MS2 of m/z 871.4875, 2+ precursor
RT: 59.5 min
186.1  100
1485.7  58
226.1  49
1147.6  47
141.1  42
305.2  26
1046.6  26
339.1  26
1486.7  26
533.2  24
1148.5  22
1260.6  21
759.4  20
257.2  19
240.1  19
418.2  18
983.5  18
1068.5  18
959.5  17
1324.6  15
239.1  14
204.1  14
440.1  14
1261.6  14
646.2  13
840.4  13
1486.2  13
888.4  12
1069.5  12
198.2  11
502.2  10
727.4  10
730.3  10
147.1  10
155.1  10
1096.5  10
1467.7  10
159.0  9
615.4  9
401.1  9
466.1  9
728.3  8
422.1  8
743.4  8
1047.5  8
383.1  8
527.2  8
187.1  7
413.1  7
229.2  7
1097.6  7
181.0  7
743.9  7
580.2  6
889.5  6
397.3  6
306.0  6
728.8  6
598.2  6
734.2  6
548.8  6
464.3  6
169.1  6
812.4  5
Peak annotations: 186.1 (b1); 1485.7 (y14); 1147.6 (y11); 305.2 (y3); 1046.6 (y10); 533.2 (y5); 1148.5 (y11 isotope); 1260.6 (y12); 759.4 (y7); 257.2 (b2); 240.1 (b2-NH3); 418.2 (y4); 983.5 (b9); 1068.5 (a10); 959.5 (y9); 1324.6 (b12); 239.1 (b2-H2O); 204.1 (y2); 1261.6 (y12 isotope); 646.2 (y6); 888.4 (y8); 147.1 (y1); 1096.5 (b10); 1467.7 (y14-H2O); 743.4 (y14++); 1047.5 (y10 isotope); 229.2 (a2); 1097.6 (b10 isotope); 889.5 (y8 isotope); 548.8 (b10++); 464.3 (b4-H2O)
Top candidate: [Carbamidomethyl]-KAPQLTSAELIDLTGK, 80%; else K[Carbamidomethyl]APQLTSAELIDLTGK, 10%
The site of the modification is ambiguous.
Measured neutral mass: 1740.960 Da

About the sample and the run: Proteolytic enzyme: trypsin. The spectra were recorded with HCD fragmentation. Low-resolution MS/MS; allow 0.5 m/z on fragment masses.